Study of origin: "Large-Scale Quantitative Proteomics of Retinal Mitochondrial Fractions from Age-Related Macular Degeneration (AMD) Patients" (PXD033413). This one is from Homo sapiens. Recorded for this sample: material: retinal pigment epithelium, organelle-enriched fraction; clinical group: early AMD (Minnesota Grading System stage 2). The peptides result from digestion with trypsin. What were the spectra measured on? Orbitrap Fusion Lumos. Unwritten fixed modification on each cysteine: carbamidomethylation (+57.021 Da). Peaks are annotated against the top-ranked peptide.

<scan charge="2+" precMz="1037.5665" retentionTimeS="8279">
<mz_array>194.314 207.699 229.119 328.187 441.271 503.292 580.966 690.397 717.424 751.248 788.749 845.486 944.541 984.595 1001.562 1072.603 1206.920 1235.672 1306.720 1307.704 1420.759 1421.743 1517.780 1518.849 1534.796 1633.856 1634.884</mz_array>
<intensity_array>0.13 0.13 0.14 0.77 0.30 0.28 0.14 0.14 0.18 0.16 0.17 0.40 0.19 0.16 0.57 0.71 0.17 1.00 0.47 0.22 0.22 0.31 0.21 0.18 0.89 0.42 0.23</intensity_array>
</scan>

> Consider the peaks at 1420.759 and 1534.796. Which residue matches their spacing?
The gap is 114.037, which matches asparagine (N), residue mass 114.043.

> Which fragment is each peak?
| m/z | ion |
|---|---|
| 229.119 | b2 |
| 328.187 | b3 |
| 441.271 | b4 |
| 503.292 | y4 |
| 717.424 | y6 |
| 845.486 | y7 |
| 944.541 | y8 |
| 1001.562 | y9 |
| 1072.603 | y10 |
| 1235.672 | y11 |
| 1306.720 | y12 |
| 1420.759 | y13 |
| 1517.780 | y14-NH3 |
| 1534.796 | y14 |
| 1633.856 | y15 |

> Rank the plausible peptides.
LDVLVNNAYAGVQTILNTR
Match probability: 99%

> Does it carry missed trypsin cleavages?
None present.

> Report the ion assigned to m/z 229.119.
The ion b2 accounts for m/z 229.119: the first 2 residues (LD), charge 1+.